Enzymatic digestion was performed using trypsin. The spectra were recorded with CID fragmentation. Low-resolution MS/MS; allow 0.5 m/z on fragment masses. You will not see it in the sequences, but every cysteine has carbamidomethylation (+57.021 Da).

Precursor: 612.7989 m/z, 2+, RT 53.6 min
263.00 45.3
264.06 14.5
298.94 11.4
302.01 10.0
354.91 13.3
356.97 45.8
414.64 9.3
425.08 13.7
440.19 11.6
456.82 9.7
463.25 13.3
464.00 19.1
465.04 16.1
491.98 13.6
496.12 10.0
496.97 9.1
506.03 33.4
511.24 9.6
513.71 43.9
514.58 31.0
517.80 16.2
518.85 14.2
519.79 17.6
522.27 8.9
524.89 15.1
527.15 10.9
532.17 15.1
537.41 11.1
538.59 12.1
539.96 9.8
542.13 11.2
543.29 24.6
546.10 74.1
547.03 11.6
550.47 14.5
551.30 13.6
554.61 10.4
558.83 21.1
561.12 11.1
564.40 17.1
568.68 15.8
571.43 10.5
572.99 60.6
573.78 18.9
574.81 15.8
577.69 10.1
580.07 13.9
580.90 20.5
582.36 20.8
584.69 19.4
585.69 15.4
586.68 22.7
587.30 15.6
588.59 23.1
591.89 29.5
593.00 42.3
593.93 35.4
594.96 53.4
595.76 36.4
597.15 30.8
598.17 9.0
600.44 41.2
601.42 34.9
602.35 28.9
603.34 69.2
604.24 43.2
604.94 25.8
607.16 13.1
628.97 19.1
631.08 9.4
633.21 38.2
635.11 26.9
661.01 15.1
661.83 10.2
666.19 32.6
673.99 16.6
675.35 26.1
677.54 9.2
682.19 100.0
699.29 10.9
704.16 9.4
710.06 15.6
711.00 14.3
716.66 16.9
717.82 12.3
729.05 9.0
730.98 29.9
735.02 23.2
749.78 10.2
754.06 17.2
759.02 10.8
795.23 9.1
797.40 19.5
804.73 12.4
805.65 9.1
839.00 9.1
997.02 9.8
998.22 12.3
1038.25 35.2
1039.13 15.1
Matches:
1. SVDQLWADYK [high, 90%]
Modified residues: none
Formula: C56H81N13O18
Calculated mass: 1223.5823 Da
Error: +0.8 ppm
Neutral mass: 1223.583 Da
Annotated peaks:
- 425.08: y3
- 496.12: y4
- 682.19: y5
- 795.23: y6
- 1038.25: y8
- 302.01: b3
- 543.29: b5
- 1039.13: y8 M+1